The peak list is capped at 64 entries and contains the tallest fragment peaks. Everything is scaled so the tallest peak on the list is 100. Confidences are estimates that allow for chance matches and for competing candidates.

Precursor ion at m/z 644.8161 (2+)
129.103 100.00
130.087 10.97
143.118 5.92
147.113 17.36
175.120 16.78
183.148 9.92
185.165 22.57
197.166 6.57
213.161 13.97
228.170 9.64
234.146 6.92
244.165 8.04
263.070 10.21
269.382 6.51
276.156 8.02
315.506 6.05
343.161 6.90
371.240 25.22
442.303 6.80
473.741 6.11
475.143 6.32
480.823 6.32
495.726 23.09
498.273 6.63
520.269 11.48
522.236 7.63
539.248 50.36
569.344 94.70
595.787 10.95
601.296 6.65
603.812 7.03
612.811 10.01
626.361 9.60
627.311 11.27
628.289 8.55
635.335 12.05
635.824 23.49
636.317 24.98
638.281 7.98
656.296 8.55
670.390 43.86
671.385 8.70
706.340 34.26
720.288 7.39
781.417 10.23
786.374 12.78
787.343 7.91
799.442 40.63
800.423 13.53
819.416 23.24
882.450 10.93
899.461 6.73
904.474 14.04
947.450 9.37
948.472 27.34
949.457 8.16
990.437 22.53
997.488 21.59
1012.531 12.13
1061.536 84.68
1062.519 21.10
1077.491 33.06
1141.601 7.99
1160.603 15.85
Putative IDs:
#1 AGVDM[+15.9949]ETPTPVR: almost certain, 99%
Monoisotopic mass: 1287.6129 Da
Error: +3.7 ppm
Matched intensity: 23%
Backbone bonds with an ion: 6 of 11
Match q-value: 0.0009
From protein: Oligopeptidase F (DEACI_1797, A0A8S0WN92)
Species: Acididesulfobacillus acetoxydans
Neutral mass: 1287.618 Da
Annotated peaks:
129.103 100.00 = ?
130.087 10.97 = ?
143.118 5.92 = ?
147.113 17.36 = ?
175.120 16.78 = y1
183.148 9.92 = ?
185.165 22.57 = ?
197.166 6.57 = ?
213.161 13.97 = ?
228.170 9.64 = ?
234.146 6.92 = ?
244.165 8.04 = ?
263.070 10.21 = ?
269.382 6.51 = ?
276.156 8.02 = ?
315.506 6.05 = ?
343.161 6.90 = b4
371.240 25.22 = y3
442.303 6.80 = ?
473.741 6.11 = y8(2+)
475.143 6.32 = ?
480.823 6.32 = ?
495.726 23.09 = ?
498.273 6.63 = ?
520.269 11.48 = ?
522.236 7.63 = y9-H2O(2+)
539.248 50.36 = ?
569.344 94.70 = y5
595.787 10.95 = ?
601.296 6.65 = ?
603.812 7.03 = ?
612.811 10.01 = ?
626.361 9.60 = ?
627.311 11.27 = ?
628.289 8.55 = ?
635.335 12.05 = ?
635.824 23.49 = ?
636.317 24.98 = ?
638.281 7.98 = ?
656.296 8.55 = ?
670.390 43.86 = y6
671.385 8.70 = ?
706.340 34.26 = ?
720.288 7.39 = b7
781.417 10.23 = y7-H2O
786.374 12.78 = ?
787.343 7.91 = ?
799.442 40.63 = y7
800.423 13.53 = ?
819.416 23.24 = ?
882.450 10.93 = ?
899.461 6.73 = ?
904.474 14.04 = ?
947.450 9.37 = ?
948.472 27.34 = ?
949.457 8.16 = ?
990.437 22.53 = ?
997.488 21.59 = ?
1012.531 12.13 = ?
1061.536 84.68 = ?
1062.519 21.10 = ?
1077.491 33.06 = ?
1141.601 7.99 = ?
1160.603 15.85 = ?

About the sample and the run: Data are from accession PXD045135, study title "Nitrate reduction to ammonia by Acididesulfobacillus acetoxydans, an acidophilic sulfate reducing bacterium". Sample: Acididesulfobacillus acetoxydans. Sample details: strain: DSM 29876; material: cells; medium: anoxic basal medium with glycerol and yeast extract; time: mid-exponential phase; treatment: nitrate as electron acceptor (20 mM nitrate). Protease for the digest: trypsin. Run on Orbitrap Exploris 480, fragmented with HCD.